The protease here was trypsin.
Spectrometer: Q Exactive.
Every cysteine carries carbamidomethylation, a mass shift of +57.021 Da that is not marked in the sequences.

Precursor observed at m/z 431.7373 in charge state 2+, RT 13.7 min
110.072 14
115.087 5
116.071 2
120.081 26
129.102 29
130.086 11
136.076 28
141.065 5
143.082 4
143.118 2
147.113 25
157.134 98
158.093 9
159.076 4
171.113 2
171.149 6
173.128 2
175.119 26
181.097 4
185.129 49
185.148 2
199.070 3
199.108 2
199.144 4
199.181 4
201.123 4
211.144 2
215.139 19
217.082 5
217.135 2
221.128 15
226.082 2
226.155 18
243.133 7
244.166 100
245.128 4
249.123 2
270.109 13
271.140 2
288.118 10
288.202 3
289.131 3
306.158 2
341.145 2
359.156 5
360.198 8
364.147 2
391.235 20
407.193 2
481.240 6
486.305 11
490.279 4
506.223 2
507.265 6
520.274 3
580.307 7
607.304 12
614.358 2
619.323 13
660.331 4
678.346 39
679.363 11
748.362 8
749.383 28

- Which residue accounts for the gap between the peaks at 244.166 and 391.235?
  The gap is 147.069, which matches phenylalanine (F), residue mass 147.068.

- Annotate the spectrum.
  147.113: y1+; 244.166: y2+; 391.235: y3+; 520.274: y4+; 607.304: y5+; 678.346: y6+; 749.383: y7+; 185.129: b2+; 129.102: y1-H2O+; 130.086: y1-NH3+; 226.155: y2-H2O+; 660.331: y6-H2O+; 157.134: a2+; 115.087: internal AA-CO; 141.065: internal AS-H2O; 143.082: internal AA; 159.076: internal AS; 199.070: internal SE-H2O; 217.082: internal SE; 217.135: internal FP-CO; 245.128: internal FP; 270.109: internal ASE-H2O; 288.118: internal ASE; 359.156: internal AASE; 120.081: immonium F

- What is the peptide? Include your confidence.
  LAASEFPK
How sure: 99%

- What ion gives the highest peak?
  m/z 244.166 is due to y2+, that is, the last 2 residues (PK), charge 1+.

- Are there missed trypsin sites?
  Missed sites: 0.